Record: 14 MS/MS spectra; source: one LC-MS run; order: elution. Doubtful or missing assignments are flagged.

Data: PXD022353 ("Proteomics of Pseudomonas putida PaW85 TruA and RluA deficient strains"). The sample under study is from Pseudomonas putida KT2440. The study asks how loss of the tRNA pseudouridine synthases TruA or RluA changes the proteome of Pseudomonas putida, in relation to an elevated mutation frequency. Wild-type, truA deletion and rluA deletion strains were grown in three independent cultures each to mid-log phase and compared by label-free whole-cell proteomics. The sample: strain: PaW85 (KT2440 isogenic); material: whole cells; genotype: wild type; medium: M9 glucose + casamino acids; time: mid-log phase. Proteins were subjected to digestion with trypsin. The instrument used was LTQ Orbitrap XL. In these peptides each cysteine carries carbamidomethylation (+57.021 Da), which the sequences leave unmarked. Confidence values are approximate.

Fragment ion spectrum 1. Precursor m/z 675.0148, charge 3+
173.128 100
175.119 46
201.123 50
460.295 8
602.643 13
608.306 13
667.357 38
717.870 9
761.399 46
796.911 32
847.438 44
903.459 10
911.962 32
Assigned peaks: 175.119 (y(1) +R), 667.357 (y(11) 2+), 761.399 (y(13) 2+ +ST), 796.911 (y(14) 2+ +A), 847.438 (y(15) 2+ +T), 911.962 (y(16) 2+ +E), 608.306 (y(16) 3+), 201.123 (b(2) +SL), 173.128 (a(2))
Putative peptide: SLETASTPHTTRPEPSRR [90%]
Chemical formula: C83H139N29O30
Matched intensity: 91%
Order not shown by the fragments: S1-L2, S6-T7, P8-R17

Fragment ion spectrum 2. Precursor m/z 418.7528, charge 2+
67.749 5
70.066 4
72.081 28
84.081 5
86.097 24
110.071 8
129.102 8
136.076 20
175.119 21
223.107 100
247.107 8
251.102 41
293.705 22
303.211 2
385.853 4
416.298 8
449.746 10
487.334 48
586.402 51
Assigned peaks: 175.119 (y(1) +R), 303.211 (y(2) +K), 416.298 (y(3) +I), 487.334 (y(4) +A), 586.402 (y(5) +V), 293.705 (y(5) 2+), 251.102 (b(2) +SY), 223.107 (a(2)), 72.081 (imm V), 84.081 (imm K-NH3), 86.097 (imm L/I), 136.076 (imm Y)
Putative peptide: SYVAIKR [99%]
Chemical formula: C38H65N11O10
Matched intensity: 89%
Order not shown by the fragments: S1-Y2

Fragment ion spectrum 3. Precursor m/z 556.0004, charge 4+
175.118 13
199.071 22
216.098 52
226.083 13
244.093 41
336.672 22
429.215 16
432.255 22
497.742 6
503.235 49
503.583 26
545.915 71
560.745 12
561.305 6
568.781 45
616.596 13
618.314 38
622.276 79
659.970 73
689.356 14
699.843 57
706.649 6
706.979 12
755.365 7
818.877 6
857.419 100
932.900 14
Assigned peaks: 175.118 (y(1) +R), 432.255 (y(3) +KE), 561.305 (y(4) +E), 689.356 (y(5) +Q), 503.235 (y(8) 2+ +SND), 560.745 (y(9) 2+ +D), 545.915 (y(13) 3+), 932.900 (y(15) 2+ +ND), 622.276 (y(15) 3+), 659.970 (y(16) 3+ +L), 244.093 (b(2) +NE), 336.672 (y(5)-NH3 2+), 226.083 (b(2)-H2O), 216.098 (a(2))
Putative peptide: NELNDERVMDSNDQEKER [99%]
Chemical formula: C86H141N29O38S
Matched intensity: 58%
Order not shown by the fragments: N1-E2, N4-D5, E6-M9, S11-D13, K16-E17

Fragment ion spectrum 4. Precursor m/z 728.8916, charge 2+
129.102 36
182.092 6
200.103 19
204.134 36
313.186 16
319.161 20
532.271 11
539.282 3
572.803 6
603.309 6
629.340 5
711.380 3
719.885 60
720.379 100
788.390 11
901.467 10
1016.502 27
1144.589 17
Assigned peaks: 204.134 (y(2) +GK), 319.161 (y(3) +D), 532.271 (y(6) +GGV), 603.309 (y(7) +A), 788.390 (y(9) +NA), 901.467 (y(10) +I), 1016.502 (y(11) +D), 1144.589 (y(12) +K), 572.803 (y(12) 2+), 629.340 (y(13) 2+ +I), 200.103 (b(2) +QA), 313.186 (b(3) +I), 129.102 (y(1)-H2O), 182.092 (b(2)-H2O), 539.282 (b(5)-NH3), 719.885 (precursor-H2O 2+), 720.379 (precursor-NH3 2+)
Putative peptide: QAIKDINAAGGVDGK [99%]
Chemical formula: C61H105N19O22
Matched intensity: 99%
Order not shown by the fragments: Q1-A2, N7-A8, G10-V12, G14-K15

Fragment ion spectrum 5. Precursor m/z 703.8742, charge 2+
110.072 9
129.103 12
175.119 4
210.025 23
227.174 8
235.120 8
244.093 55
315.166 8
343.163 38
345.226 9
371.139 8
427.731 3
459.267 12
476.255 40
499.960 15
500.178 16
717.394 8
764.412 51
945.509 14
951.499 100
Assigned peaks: 175.119 (y(1) +R), 345.226 (y(3) +VA), 717.394 (y(7)), 427.731 (y(8) 2+ +H), 951.499 (y(9) +P), 476.255 (y(9) 2+), 244.093 (b(3) +DGA), 343.163 (b(4) +V), 315.166 (a(4)), 235.120 (PH internal), 110.072 (imm H)
Putative peptide: DGAVLPHTVGDVAR [99%]
Chemical formula: C60H99N19O20
Matched intensity: 64%
Order not shown by the fragments: D1-A3, T8-D11, V12-A13

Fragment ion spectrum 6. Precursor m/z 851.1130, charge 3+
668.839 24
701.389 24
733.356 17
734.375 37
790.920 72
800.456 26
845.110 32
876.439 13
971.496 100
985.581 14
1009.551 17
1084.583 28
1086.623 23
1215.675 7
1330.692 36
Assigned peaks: 701.389 (y(6)), 800.456 (y(7) +V), 985.581 (y(9) +GK), 1086.623 (y(10) +T), 1215.675 (y(11) +E), 1330.692 (y(12) +D), 734.375 (y(13) 2+ +H), 790.920 (y(14) 2+ +I), 971.496 (b(9)), 1084.583 (b(10) +I), 668.839 (b(12) 2+ +HD), 733.356 (b(13) 2+ +E), 876.439 (b(16) 2+ +TGK), 845.110 (precursor-H2O 3+)
Putative peptide: LRGEVAVMDIHDETGKVIVEQGR [90%]
Chemical formula: C108H183N33O36S
Matched intensity: 96%
Order not shown by the fragments: L1-D9, G15-K16, I18-R23

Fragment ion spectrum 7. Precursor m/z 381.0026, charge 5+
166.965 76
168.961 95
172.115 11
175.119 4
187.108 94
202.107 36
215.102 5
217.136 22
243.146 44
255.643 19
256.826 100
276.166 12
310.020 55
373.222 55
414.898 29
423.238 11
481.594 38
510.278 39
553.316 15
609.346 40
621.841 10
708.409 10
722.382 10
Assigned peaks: 175.119 (y(1) +R), 276.166 (y(2) +T), 373.222 (y(3) +P), 510.278 (y(4) +H), 255.643 (y(4) 2+), 609.346 (y(5) +V), 708.409 (y(6) +V), 423.238 (y(7) 2+ +H), 553.316 (y(9) 2+ +FL), 621.841 (y(10) 2+ +H), 414.898 (y(10) 3+), 481.594 (y(12) 3+ +AE), 217.136 (a(2))
Putative peptide: MLDVAEHFLHVVHPTR [99%]
Chemical formula: C86H133N25O22S
Matched intensity: 37%
Order not shown by the fragments: M1-V4, A5-E6, F8-L9

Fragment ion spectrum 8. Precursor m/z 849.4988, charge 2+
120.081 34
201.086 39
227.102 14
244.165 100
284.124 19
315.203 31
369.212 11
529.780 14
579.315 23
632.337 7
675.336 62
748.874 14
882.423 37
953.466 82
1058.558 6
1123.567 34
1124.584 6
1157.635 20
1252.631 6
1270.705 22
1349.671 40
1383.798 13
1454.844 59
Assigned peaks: 244.165 (y(2) +PK), 315.203 (y(3) +A), 1058.558 (b(9)), 529.780 (b(9) 2+), 1157.635 (b(10) +V), 579.315 (b(10) 2+), 1270.705 (b(11) +I), 1383.798 (b(12) +I), 1454.844 (b(13) +A), 120.081 (imm F)
Putative peptide: AIVDRQFVEVIIAPK [90%]
Chemical formula: C79H132N20O21
Matched intensity: 47%
Order not shown by the fragments: A1-E9, P14-K15

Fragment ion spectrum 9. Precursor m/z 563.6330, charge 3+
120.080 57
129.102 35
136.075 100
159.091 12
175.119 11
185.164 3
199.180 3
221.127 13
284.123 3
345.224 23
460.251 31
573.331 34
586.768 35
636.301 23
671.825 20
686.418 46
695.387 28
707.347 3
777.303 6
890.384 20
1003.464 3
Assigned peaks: 175.119 (y(1) +R), 345.224 (y(3) +LG), 460.251 (y(4) +D), 573.331 (y(5) +I), 686.418 (y(6) +L), 777.303 (b(7)), 890.384 (b(8) +L), 1003.464 (b(9) +I)
Putative peptide: MDKGETDLILIDLGR [99%]
Chemical formula: C72H125N19O25S
Matched intensity: 34%
Order not shown by the fragments: M1-D7, L13-G14

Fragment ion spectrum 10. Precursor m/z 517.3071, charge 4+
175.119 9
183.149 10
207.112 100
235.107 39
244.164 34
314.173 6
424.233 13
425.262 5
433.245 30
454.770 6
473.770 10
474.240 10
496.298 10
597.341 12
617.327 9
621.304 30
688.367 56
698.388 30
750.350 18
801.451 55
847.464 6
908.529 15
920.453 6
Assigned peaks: 175.119 (y(1) +R), 425.262 (y(3) +LH), 496.298 (y(4) +A), 597.341 (y(5) +T), 698.388 (y(6) +T), 908.529 (y(8) +PI), 454.770 (y(8) 2+), 847.464 (b(8)), 424.233 (b(8) 2+), 183.149 (a(2))
Putative peptide: LPELSHGILVVPITTALHR [90%]
Chemical formula: C95H160N26O25
Matched intensity: 23%
Order not shown by the fragments: L1-I8, L9-V11, P12-I13, L17-H18

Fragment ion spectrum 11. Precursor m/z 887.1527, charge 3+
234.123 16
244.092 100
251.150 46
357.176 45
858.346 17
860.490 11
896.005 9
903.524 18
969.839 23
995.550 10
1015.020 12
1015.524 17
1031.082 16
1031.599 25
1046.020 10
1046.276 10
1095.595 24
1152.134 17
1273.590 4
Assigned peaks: 903.524 (y(8)), 860.490 (y(16) 2+), 896.005 (y(17) 2+ +A), 995.550 (y(19) 2+ +AQ), 1031.082 (y(20) 2+ +A), 1095.595 (y(21) 2+ +E), 1152.134 (y(22) 2+ +I), 244.092 (b(2) +DQ), 357.176 (b(3) +I)
Putative peptide: DQIIEAAQAGVNGYVVKPFTAQVLK [90%]
Chemical formula: C121H195N31O36
Matched intensity: 58%
Order not shown by the fragments: D1-Q2, A7-Q8, G10-K17, P18-K25

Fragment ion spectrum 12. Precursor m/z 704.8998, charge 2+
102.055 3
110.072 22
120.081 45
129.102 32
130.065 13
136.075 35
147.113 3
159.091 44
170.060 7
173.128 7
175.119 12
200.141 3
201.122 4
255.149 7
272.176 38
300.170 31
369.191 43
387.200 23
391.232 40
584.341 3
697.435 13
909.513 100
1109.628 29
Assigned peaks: 175.119 (y(1) +R), 697.435 (y(7)), 909.513 (y(9) +PD), 1109.628 (y(11) +SI), 300.170 (b(2) +WL), 387.200 (b(3) +S), 369.191 (b(3)-H2O), 272.176 (a(2)), 173.128 (LS-CO internal), 201.122 (LS internal), 159.091 (imm W)
Putative peptide: WLSIPDIGPLAAR [99%]
Chemical formula: C66H105N17O17
Matched intensity: 62%
Order not shown by the fragments: W1-L2, P5-D6, I7-A12

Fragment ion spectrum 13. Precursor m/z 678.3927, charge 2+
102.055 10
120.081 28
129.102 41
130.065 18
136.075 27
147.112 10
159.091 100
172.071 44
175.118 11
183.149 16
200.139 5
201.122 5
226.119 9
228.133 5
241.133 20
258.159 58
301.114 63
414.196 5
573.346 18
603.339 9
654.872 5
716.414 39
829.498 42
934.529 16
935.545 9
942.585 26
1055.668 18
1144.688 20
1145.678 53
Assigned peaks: 147.112 (y(1) +K), 603.339 (y(5)), 716.414 (y(6) +L), 829.498 (y(7) +I), 942.585 (y(8) +L), 1055.668 (y(9) +L), 172.071 (b(2) +NG), 301.114 (b(3) +E), 414.196 (b(4) +L), 129.102 (y(1)-H2O), 102.055 (imm E)
Putative peptide: NGELLILVELDK [99%]
Chemical formula: C61H106N14O20
Matched intensity: 42%
Order not shown by the fragments: N1-G2, V8-D11

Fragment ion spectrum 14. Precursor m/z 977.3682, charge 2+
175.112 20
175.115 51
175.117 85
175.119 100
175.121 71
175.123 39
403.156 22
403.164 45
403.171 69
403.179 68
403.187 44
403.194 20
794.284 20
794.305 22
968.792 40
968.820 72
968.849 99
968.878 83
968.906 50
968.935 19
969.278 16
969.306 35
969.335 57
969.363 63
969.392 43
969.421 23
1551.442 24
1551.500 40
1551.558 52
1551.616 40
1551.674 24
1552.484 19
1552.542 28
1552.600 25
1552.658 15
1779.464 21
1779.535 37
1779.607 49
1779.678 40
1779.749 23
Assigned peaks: 175.119 (y(1) +R), 1551.558 (y(12)), 403.179 (b(3) +RMD), 794.305 (b(6) +MME), 1779.607 (b(14)), 968.849 (precursor-NH3 2+)
Putative peptide: RMDMMESMMQMMMDR [60%]